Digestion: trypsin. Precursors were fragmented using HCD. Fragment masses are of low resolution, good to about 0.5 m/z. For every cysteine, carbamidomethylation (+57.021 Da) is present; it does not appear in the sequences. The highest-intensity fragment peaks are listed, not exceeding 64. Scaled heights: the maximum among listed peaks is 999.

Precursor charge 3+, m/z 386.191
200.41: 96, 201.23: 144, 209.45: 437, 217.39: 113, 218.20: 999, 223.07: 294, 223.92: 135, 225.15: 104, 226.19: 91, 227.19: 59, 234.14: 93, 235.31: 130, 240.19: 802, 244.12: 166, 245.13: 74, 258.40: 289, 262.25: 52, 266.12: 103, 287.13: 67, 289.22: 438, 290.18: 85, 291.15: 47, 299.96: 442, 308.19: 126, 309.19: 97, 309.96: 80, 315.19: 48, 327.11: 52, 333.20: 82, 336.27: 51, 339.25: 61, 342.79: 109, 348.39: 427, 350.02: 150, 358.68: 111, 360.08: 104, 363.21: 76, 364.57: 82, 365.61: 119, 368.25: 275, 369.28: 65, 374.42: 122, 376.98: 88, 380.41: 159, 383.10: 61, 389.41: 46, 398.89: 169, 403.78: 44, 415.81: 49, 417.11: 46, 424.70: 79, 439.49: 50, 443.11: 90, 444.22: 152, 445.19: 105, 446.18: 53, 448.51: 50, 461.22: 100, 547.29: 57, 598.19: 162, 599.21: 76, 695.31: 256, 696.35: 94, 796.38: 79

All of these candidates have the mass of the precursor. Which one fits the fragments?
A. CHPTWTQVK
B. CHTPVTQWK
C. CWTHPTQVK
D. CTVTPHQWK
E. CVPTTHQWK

D. Matched b and y ions by option: 1 for A, 6 for B, 3 for C, 10 for D and 7 for E.

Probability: 0.99
Peak assignments: 461.22 -> y3, 598.19 -> y4, 299.96 -> y4++, 200.41 -> y4+++, 695.31 -> y5, 348.39 -> y5++, 796.38 -> y6, 398.89 -> y6++, 448.51 -> y7++, 262.25 -> b2, 315.19 -> y2-H2O, 244.12 -> b2-H2O, 234.14 -> a2, 333.20 -> y2 or a3, 444.22 -> y3-NH3 or b4-H2O, 380.41 -> prec-H2O+++, 599.21 -> y4 isotope